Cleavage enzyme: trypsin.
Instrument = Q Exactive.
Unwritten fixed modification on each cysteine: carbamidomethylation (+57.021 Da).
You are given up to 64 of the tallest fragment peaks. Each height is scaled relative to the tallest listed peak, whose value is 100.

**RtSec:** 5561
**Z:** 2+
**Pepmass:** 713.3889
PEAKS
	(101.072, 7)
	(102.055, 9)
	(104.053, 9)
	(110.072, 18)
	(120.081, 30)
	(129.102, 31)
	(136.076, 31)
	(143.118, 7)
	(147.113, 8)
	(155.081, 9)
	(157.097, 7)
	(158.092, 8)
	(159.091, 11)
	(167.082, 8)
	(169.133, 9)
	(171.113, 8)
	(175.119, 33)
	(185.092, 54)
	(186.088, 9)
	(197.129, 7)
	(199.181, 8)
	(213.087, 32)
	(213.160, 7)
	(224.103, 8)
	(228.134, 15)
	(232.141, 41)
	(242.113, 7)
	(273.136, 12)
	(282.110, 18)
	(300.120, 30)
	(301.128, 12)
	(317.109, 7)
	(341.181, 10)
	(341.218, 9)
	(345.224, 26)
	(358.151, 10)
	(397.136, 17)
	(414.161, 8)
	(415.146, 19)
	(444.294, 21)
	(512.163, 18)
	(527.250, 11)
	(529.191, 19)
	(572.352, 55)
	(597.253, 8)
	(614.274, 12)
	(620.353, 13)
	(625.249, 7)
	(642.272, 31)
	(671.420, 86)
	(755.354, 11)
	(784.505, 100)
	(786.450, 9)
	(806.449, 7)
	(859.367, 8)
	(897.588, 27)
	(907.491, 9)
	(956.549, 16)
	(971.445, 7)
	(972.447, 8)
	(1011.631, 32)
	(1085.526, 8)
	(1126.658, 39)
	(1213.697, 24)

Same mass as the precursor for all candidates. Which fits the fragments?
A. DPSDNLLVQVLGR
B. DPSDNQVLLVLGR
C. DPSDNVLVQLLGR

DPSDNLLVQVLGR (A).

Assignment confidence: near certain, 99%
Explained peaks:
  175.119 y(1)
  232.141 y(2)
  345.224 y(3)
  444.294 y(4)
  572.352 y(5)
  671.420 y(6)
  784.505 y(7)
  897.588 y(8)
  1011.631 y(9)
  1126.658 y(10)
  1213.697 y(11)
  213.087 b(2)
  300.120 b(3)
  415.146 b(4)
  529.191 b(5)
  642.272 b(6)
  755.354 b(7)
  158.092 y(1)-17
  282.110 b(3)-18
  397.136 b(4)-18
  512.163 b(5)-17
  625.249 b(6)-17
  185.092 a(2)
  614.274 a(6)
  143.118 internal LG-28
  171.113 internal LG
  213.160 internal LV
  228.134 internal NL
  317.109 internal SDN
  341.218 internal NLL
  414.161 internal PSDN
  527.250 internal PSDNL
  101.072 immonium Q